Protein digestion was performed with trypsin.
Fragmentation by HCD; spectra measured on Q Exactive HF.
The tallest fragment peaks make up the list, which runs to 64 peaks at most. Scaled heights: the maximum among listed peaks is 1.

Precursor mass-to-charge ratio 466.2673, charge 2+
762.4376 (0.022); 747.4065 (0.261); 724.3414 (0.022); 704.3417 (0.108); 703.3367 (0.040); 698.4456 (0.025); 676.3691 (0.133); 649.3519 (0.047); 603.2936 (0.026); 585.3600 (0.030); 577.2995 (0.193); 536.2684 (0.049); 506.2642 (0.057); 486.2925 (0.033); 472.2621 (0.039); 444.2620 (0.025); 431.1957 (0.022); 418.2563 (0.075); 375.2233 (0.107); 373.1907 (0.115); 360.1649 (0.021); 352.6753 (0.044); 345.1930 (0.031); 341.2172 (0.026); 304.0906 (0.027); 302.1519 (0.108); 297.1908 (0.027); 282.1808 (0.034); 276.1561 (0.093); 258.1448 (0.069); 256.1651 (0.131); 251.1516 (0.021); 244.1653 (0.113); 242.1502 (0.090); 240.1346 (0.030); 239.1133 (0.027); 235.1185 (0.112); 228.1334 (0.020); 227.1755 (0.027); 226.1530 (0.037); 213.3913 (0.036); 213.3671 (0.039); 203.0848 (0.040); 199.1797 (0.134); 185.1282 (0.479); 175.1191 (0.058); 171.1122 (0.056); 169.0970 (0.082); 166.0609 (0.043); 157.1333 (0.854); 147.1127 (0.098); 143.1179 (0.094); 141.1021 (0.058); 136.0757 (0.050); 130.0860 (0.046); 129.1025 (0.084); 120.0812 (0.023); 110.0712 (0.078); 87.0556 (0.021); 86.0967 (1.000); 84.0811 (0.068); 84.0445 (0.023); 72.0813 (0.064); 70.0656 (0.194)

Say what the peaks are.
147.1127 is y1 | 276.1561 is y2 | 375.2233 is y3 | 506.2642 is y4 | 577.2995 is y5 | 676.3691 is y6 | 747.4065 is y7 | 185.1282 is b2 | 256.1651 is b3 | 129.1025 is y1-H2O | 130.0860 is y1-NH3 | 258.1448 is y2-H2O | 157.1333 is a2 | 143.1179 is int AV-CO | 171.1122 is int AV | 203.0848 is int AM | 242.1502 is int AVA | 302.1519 is int VAM | 373.1907 is int AVAM | 431.1957 is int AMVE | 72.0813 is immonium V | 84.0445 is immonium E-H2O | 84.0811 is immonium K-NH3 | 86.0967 is immonium L/I

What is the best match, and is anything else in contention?
1. ALAVAMVEK (99%)

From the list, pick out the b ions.
b2 and b3.

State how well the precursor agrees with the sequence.
Theoretical m/z = 466.2677, thus error = -0.8 ppm.

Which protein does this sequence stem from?
Transketolase (SAMN05192545_0887, A0ABY0U8A1, Maribacter dokdonensis), residues 15 to 23; number of other genes with the same peptide: 3.